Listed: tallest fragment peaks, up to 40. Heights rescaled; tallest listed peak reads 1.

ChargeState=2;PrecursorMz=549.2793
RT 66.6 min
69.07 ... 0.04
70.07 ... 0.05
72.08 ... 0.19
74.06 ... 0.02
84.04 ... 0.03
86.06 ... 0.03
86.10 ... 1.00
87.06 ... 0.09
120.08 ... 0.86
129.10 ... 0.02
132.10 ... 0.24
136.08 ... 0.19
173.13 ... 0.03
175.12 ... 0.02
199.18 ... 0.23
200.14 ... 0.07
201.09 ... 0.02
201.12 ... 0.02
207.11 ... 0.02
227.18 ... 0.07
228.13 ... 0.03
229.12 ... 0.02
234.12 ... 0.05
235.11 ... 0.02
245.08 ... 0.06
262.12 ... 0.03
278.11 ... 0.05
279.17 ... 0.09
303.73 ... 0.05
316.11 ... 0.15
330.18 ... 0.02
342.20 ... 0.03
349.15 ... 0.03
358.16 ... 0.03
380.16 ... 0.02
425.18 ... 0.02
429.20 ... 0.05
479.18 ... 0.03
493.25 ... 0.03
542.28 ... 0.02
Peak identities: {"132.10": "y1 +I", "279.17": "y2 +F", "227.18": "b2 +LI", "342.20": "b3 +D", "542.28": "b5 +EA", "199.18": "a2", "201.09": "int. EA", "201.12": "int. ID-CO", "207.11": "int. AY-CO", "229.12": "int. ID", "234.12": "int. NF-CO", "235.11": "int. AY", "245.08": "int. DE", "262.12": "int. NF", "278.11": "int. YN", "316.11": "int. DEA", "349.15": "int. AYN", "425.18": "int. YNF", "429.20": "int. IDEA", "479.18": "int. DEAY", "84.04": "immonium E-H2O", "86.10": "immonium L/I", "87.06": "immonium N", "120.08": "immonium F", "136.08": "immonium Y"}
Likeliest peptide: LIDEAYNFI - 55%
Observed mass: 1096.544 Da

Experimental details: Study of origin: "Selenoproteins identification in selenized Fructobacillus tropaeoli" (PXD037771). Organism(s): Fructobacillus tropaeoli. Experimental condition: strain: CRL 2034; material: cell-free extract; medium: MRSf; time: 24 h growth; extract: size-exclusion chromatography selenium peak fraction, trypsin digest. The peptides result from digestion with trypsin. Peptides were fragmented with HCD and the spectra were recorded on Q Exactive HF.